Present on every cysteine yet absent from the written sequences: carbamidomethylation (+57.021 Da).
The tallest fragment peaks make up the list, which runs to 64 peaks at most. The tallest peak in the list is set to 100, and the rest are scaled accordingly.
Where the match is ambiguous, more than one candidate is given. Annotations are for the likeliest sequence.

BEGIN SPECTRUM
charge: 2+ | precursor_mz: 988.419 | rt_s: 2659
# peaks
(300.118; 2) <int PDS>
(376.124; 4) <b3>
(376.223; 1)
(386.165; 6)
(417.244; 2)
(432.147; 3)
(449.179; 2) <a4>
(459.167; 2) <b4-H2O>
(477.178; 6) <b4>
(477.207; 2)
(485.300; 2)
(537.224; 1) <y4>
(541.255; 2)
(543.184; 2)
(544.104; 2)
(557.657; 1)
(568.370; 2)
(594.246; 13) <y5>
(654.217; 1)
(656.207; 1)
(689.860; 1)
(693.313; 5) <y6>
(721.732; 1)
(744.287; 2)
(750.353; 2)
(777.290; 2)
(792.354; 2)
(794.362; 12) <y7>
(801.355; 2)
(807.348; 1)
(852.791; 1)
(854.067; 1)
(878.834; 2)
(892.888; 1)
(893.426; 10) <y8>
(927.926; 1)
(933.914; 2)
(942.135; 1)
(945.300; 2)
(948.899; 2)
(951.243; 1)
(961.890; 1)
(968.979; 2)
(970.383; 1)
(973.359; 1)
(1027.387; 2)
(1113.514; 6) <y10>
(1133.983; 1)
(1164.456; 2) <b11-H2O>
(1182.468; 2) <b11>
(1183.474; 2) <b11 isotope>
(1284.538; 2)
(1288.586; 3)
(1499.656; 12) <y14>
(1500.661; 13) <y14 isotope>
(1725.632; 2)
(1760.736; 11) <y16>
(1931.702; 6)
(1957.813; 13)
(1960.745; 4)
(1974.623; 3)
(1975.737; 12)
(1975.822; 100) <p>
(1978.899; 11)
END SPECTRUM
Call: SQCTPDSSGYVTVGCMAR [99%]
Modified residues: only the fixed ones | Molecular formula: C78H126N24O30S3 | Calculated monoisotopic mass: 1974.8234 Da | Backbone bonds with an ion: 9 of 17 | Protein match: Uncharacterized protein LOC113047280 isoform X1 (LOC113047280, A0A6P6JZJ7) | Observed mass: 1974.823 Da | Stretches of unproven order: S1-Q2, P5-S8, G9-Y10, C15-R18

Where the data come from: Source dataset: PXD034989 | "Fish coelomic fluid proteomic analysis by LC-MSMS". The enzyme used for digestion was trypsin. Instrument | timsTOF Pro.